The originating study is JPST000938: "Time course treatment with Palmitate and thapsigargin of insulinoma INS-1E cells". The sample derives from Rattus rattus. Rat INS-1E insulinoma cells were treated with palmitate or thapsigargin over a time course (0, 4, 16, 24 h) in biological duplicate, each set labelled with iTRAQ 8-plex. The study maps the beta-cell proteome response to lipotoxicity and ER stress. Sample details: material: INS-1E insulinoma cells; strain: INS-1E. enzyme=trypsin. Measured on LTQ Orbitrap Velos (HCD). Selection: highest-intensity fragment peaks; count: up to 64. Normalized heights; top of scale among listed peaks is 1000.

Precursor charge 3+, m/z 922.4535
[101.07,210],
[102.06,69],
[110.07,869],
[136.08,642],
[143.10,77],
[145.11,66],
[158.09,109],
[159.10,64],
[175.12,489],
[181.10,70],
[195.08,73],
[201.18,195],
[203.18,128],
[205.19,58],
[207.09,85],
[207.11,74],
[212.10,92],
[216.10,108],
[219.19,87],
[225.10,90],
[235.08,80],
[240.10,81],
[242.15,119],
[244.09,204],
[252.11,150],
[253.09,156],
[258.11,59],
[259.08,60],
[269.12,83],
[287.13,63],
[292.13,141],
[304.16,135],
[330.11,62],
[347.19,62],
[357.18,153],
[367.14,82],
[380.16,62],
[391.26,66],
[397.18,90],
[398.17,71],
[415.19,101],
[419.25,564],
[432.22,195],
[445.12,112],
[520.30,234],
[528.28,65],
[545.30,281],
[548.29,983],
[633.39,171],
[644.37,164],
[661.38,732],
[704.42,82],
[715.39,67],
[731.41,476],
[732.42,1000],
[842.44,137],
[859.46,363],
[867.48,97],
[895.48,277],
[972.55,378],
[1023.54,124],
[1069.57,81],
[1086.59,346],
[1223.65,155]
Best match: [iTRAQ8plex]-NELAYQM[Oxidation]EQDHNLQSVLQER (0.99)
Mods: an iTRAQ 8-plex tag on the N-terminus and oxidation on M7 | Theoretical neutral mass: 2764.3393 Da | Error: -0.2 ppm | Share of listed intensity explained: 85% | Bond coverage: 16 of 19 | Precursor neutral mass: 2764.339 Da
Matched peaks:
[101.07,210] "imm Q",
[102.06,69] "imm E",
[110.07,869] "imm H",
[136.08,642] "imm Y",
[143.10,77] "?",
[145.11,66] "?",
[158.09,109] "y1-NH3",
[159.10,64] "?",
[175.12,489] "y1",
[181.10,70] "?",
[195.08,73] "?",
[201.18,195] "?",
[203.18,128] "?",
[205.19,58] "?",
[207.09,85] "?",
[207.11,74] "?",
[212.10,92] "?",
[216.10,108] "QS internal",
[219.19,87] "?",
[225.10,90] "DH-CO internal",
[235.08,80] "?",
[240.10,81] "EQ-H2O internal",
[242.15,119] "LQ internal",
[244.09,204] "QD internal",
[252.11,150] "HN internal",
[253.09,156] "DH internal",
[258.11,59] "EQ internal",
[259.08,60] "?",
[269.12,83] "?",
[287.13,63] "y2-NH3",
[292.13,141] "YQ internal",
[304.16,135] "y2",
[330.11,62] "?",
[347.19,62] "?",
[357.18,153] "?",
[367.14,82] "DHN internal",
[380.16,62] "?",
[391.26,66] "a1",
[397.18,90] "?",
[398.17,71] "?",
[415.19,101] "y3-NH3",
[419.25,564] "b1",
[432.22,195] "y3",
[445.12,112] "?",
[520.30,234] "a2",
[528.28,65] "y4-NH3",
[545.30,281] "y4",
[548.29,983] "b2",
[633.39,171] "a3",
[644.37,164] "y5",
[661.38,732] "b3",
[704.42,82] "a4",
[715.39,67] "b4-NH3",
[731.41,476] "y6",
[732.42,1000] "b4",
[842.44,137] "y7-NH3",
[859.46,363] "y7",
[867.48,97] "a5",
[895.48,277] "b5",
[972.55,378] "y8",
[1023.54,124] "b6",
[1069.57,81] "y9-NH3",
[1086.59,346] "y9",
[1223.65,155] "y10"